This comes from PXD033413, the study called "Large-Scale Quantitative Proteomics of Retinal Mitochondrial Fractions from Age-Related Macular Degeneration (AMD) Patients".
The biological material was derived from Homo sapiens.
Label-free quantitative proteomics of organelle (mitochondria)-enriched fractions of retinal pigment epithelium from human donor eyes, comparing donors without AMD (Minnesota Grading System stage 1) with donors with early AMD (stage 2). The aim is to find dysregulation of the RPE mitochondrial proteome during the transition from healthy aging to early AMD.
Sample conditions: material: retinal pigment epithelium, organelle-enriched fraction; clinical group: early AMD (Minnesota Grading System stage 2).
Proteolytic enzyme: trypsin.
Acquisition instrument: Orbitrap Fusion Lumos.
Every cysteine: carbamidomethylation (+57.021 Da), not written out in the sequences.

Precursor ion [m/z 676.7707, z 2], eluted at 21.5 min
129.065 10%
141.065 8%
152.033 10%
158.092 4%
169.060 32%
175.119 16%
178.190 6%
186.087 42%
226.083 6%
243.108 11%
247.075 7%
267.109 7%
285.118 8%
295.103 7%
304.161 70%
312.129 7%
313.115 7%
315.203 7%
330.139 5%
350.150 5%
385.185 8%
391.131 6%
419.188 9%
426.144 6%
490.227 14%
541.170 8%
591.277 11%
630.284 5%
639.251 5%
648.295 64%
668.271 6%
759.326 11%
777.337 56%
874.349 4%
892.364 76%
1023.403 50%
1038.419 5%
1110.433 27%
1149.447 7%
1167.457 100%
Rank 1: GQGSMDEGTADER
Assignment confidence: confident
Alternative assignments: n/a
PTMs: none
Calculated mass: 1351.5310 Da
Mass error: -3.1 ppm
Bonds covered: 11 of 12
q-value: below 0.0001
Source protein: Lysosome membrane protein 2 (SCARB2, Q14108)
Protein positions: 460-472
Neutral mass: 1351.527 Da
Residues the ladder does not order: G1-Q2
Peak identities:
- 175.12: y1 +R
- 304.16: y2 +E
- 419.19: y3 +D
- 490.23: y4 +A
- 591.28: y5 +T
- 648.30: y6 +G
- 777.34: y7 +E
- 892.36: y8 +D
- 1023.40: y9 +M
- 1110.43: y10 +S
- 1167.46: y11 +G
- 186.09: b2 +GQ
- 243.11: b3 +G
- 330.14: b4 +S
- 630.28: y6-H2O
- 759.33: y7-H2O
- 874.35: y8-H2O
- 1149.45: y11-H2O
- 639.25: y12-H2O²⁺
- 169.06: b2-NH3
- 226.08: b3-NH3
- 312.13: b4-H2O
- 313.12: b4-NH3
- 158.09: a2
- 247.08: internal MD
- 391.13: internal GSMD